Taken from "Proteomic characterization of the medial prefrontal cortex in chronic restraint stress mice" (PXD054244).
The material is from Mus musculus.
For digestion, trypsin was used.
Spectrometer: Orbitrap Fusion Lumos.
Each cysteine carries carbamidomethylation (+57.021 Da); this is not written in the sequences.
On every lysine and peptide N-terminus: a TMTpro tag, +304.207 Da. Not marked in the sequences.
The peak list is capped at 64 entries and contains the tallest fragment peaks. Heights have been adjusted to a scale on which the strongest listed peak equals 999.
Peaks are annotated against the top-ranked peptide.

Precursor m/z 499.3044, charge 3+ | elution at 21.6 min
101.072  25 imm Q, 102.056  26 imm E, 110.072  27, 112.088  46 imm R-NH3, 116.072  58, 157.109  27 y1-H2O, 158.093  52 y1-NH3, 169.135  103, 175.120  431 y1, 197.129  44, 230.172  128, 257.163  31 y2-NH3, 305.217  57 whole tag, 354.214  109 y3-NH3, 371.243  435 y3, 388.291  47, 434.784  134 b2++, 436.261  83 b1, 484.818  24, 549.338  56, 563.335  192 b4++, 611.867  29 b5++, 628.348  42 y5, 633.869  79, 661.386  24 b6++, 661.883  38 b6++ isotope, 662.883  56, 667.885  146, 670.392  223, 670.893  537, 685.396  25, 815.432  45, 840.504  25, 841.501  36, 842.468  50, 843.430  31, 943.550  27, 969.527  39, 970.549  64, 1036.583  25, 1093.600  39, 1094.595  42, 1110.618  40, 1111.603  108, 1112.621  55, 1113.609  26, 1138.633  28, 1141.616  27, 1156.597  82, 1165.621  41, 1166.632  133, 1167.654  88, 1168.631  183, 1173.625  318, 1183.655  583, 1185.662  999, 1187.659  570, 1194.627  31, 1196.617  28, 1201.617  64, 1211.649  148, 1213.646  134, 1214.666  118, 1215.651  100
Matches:
1. MKQEPVR (99%)
Mods: only the fixed ones; Monoisotopic mass: 1494.8838 Da; Share of listed intensity explained: 23%; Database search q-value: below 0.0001